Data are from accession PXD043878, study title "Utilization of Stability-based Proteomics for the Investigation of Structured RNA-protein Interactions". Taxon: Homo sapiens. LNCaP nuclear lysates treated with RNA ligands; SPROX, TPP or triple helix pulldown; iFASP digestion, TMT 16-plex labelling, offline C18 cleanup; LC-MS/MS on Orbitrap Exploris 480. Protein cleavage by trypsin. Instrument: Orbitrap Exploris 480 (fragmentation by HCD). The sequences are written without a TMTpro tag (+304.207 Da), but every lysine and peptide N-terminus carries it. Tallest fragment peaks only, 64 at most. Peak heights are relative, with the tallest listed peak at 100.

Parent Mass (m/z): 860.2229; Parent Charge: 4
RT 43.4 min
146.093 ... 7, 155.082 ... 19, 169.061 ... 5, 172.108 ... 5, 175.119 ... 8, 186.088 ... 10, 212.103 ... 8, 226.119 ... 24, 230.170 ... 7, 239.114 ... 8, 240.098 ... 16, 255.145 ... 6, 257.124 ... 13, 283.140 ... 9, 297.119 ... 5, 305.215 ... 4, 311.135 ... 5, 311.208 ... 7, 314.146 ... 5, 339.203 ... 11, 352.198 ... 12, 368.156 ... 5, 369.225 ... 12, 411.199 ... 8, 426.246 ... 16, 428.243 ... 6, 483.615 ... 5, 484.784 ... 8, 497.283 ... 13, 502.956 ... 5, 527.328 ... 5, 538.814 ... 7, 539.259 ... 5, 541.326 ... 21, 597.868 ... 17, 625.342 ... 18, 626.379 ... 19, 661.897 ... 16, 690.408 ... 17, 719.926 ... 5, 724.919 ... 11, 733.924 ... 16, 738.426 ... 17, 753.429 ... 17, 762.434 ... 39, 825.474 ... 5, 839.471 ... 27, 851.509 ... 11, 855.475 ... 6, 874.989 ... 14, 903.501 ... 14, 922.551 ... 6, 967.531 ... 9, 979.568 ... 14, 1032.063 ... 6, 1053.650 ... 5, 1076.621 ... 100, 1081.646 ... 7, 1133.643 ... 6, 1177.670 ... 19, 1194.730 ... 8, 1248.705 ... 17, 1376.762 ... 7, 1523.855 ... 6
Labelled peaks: int(GP) (155.08) | y1 (175.12) | int(GQ) (186.09) | int(GPG) (212.10) | int(PGA) (226.12) | y2-NH3 (255.15) | int(QQ) (257.12) | int(GPGA) (283.14) | tag ion (305.22) | int(GQQ) (314.15) | int(PGAL) (339.20) | y3-NH3 (352.20) | y3 (369.23) | int(PGAGQ) (411.20) | y4 (426.25) | b4^2 (428.24) | b5^2 (484.78) | y5 (497.28) | y11^2 (538.81) | int(PGAGQQ) (539.26) | b6^2 (541.33) | b7^2 (597.87) | y6 (625.34) | b8^2 (626.38) | b9^2 (661.90) | b10^2 (690.41) | b11-H2O^2 (724.92) | b11^2 (733.92) | y7 (738.43) | b12-H2O^2 (753.43) | b12^2 (762.43) | b14^2 (839.47) | y8 (851.51) | b4 (855.48) | b15^2 (874.99) | b16^2 (903.50) | y9 (922.55) | b17^2 (967.53) | y10 (979.57) | a6 (1053.65) | y11 (1076.62) | b6 (1081.65) | y12 (1177.67) | b7 (1194.73) | y13 (1248.71) | y14 (1376.76) | b12 (1523.86)
Assignment: QRHELLLGAGSGPGAGQQQATPGALLQAGPPR
Chance of being right: 0.99
PTMs: only the fixed ones
Molecular formula: C142[13C]7H246N46[15N]2O45
Precursor mass error: +0.4 ppm
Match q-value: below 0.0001
Source protein: U5 small nuclear ribonucleoprotein 40 kDa protein (SNRNP40, Q96DI7)
Protein positions: 20-51
Species: Homo sapiens
Observed mass: 3436.862 Da
Order not shown by the fragments: Q1-E4, P13-G14